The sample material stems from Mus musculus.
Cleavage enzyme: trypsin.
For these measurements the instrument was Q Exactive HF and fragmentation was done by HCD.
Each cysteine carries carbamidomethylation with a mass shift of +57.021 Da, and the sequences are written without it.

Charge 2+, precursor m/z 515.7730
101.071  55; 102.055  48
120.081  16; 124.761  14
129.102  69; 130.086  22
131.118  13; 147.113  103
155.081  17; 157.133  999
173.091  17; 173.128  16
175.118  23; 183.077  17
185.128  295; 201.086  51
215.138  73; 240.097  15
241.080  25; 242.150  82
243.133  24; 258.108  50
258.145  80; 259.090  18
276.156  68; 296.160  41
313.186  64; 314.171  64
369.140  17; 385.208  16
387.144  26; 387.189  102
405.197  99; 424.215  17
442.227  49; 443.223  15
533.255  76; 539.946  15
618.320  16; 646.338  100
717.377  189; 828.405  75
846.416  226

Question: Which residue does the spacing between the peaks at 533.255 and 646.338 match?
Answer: Gap of 113.083 observed, consistent with residue mass 113.084 for leucine or isoleucine (L/I).

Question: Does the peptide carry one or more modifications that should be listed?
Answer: No modification to report.

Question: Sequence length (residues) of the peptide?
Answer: Length: 9 residues.

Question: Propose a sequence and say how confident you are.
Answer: {"ALEALQEEK": 0.99}

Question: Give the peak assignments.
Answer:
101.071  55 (Q immonium); 102.055  48 (E immonium)
120.081  16 (n/a); 124.761  14 (n/a)
129.102  69 (y1-H2O+); 130.086  22 (y1-NH3+)
131.118  13 (n/a); 147.113  103 (y1+)
155.081  17 (n/a); 157.133  999 (a2+)
173.091  17 (int. EA-CO); 173.128  16 (n/a)
175.118  23 (n/a); 183.077  17 (int. EA-H2O)
185.128  295 (b2+); 201.086  51 (int. EA)
215.138  73 (int. LE-CO); 240.097  15 (int. QE-H2O)
241.080  25 (int. EE-H2O); 242.150  82 (int. LQ)
243.133  24 (int. LE); 258.108  50 (int. QE)
258.145  80 (y2-H2O+); 259.090  18 (int. EE)
276.156  68 (y2+); 296.160  41 (b3-H2O+)
313.186  64 (int. ALQ); 314.171  64 (b3+)
369.140  17 (n/a); 385.208  16 (b4+)
387.144  26 (n/a); 387.189  102 (y3-H2O+)
405.197  99 (y3+); 424.215  17 (n/a)
442.227  49 (int. EALQ); 443.223  15 (n/a)
533.255  76 (y4+); 539.946  15 (n/a)
618.320  16 (n/a); 646.338  100 (y5+)
717.377  189 (y6+); 828.405  75 (y7-H2O+)
846.416  226 (y7+)

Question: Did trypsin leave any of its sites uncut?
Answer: No, none.

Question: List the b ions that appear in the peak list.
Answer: b2, b3 and b4.

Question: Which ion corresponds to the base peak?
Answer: The peak at m/z 157.133 belongs to a2+, i.e. the first 2 residues (AL), charge 1+, minus CO.